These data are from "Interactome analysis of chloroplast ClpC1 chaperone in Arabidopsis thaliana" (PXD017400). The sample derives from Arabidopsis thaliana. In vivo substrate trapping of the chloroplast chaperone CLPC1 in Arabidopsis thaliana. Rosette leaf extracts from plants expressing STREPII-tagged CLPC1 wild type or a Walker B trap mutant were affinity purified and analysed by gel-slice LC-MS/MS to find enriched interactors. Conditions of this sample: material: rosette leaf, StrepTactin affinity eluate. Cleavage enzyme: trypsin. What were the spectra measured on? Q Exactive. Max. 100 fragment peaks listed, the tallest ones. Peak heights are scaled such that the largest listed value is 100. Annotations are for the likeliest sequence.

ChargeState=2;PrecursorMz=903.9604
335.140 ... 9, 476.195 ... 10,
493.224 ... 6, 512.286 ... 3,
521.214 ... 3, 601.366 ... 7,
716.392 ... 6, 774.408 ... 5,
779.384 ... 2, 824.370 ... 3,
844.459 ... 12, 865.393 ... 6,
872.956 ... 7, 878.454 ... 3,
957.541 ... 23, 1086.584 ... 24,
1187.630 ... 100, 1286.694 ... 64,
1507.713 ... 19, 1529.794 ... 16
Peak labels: b3 (335.140), a4 (493.224), b4 (521.214), y5 (601.366), y6 (716.392), y7 (844.459), y8 (957.541), y9 (1086.584), y10 (1187.630), y11 (1286.694), y13 (1529.794)
Putative peptide: YNGWVTELQDIELAR - very high, 99%
Molecular formula: C81H123N21O26
Mass error: +6.3 ppm
Bond coverage: 9 of 14
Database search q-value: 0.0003
Residues the ladder does not order: Y1-N2, I11-R15